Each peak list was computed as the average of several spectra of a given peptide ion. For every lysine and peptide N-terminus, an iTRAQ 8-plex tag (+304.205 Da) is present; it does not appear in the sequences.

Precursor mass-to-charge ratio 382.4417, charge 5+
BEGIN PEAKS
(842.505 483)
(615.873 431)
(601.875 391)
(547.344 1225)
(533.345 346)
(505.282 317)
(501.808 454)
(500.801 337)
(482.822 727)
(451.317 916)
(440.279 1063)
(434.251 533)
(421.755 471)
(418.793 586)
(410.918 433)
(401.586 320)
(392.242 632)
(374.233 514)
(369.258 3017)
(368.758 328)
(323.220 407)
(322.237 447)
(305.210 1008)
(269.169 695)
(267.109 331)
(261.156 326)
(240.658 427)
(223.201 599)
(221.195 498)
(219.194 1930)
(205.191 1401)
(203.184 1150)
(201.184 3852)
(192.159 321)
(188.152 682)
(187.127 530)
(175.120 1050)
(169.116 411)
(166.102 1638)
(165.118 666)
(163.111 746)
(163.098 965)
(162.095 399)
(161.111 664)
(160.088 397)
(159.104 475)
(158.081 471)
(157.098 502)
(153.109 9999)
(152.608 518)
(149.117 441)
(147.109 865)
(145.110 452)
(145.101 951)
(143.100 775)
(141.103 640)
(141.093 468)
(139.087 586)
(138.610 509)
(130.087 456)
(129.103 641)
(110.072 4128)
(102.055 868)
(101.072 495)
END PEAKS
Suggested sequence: KVQEHLNK (99%)
Elemental formula: C64[13C]21H146N23[15N]3O22
Monoisotopic mass: 1907.1721 Da
Share of listed intensity explained: 23%
Residues the ladder does not order: L6-N7
Peak assignments:
BEGIN PEAKS
(842.505 483) n/a
(615.873 431) b5++
(601.875 391) n/a
(547.344 1225) b4++
(533.345 346) n/a
(505.282 317) n/a
(501.808 454) n/a
(500.801 337) n/a
(482.822 727) b3++
(451.317 916) y1+
(440.279 1063) n/a
(434.251 533) n/a
(421.755 471) n/a
(418.793 586) b2++
(410.918 433) b5+++
(401.586 320) n/a
(392.242 632) n/a
(374.233 514) n/a
(369.258 3017) b1++
(368.758 328) n/a
(323.220 407) n/a
(322.237 447) n/a
(305.210 1008) tag ion
(269.169 695) n/a
(267.109 331) n/a
(261.156 326) n/a
(240.658 427) n/a
(223.201 599) n/a
(221.195 498) n/a
(219.194 1930) n/a
(205.191 1401) n/a
(203.184 1150) n/a
(201.184 3852) n/a
(192.159 321) n/a
(188.152 682) n/a
(187.127 530) n/a
(175.120 1050) n/a
(169.116 411) n/a
(166.102 1638) n/a
(165.118 666) n/a
(163.111 746) n/a
(163.098 965) n/a
(162.095 399) n/a
(161.111 664) n/a
(160.088 397) n/a
(159.104 475) n/a
(158.081 471) n/a
(157.098 502) n/a
(153.109 9999) n/a
(152.608 518) n/a
(149.117 441) n/a
(147.109 865) n/a
(145.110 452) n/a
(145.101 951) n/a
(143.100 775) n/a
(141.103 640) n/a
(141.093 468) n/a
(139.087 586) n/a
(138.610 509) n/a
(130.087 456) n/a
(129.103 641) n/a
(110.072 4128) imm. H
(102.055 868) imm. E
(101.072 495) imm. Q
END PEAKS

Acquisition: The biological material was derived from Escherichia coli. MS/MS fragmentation: HCD.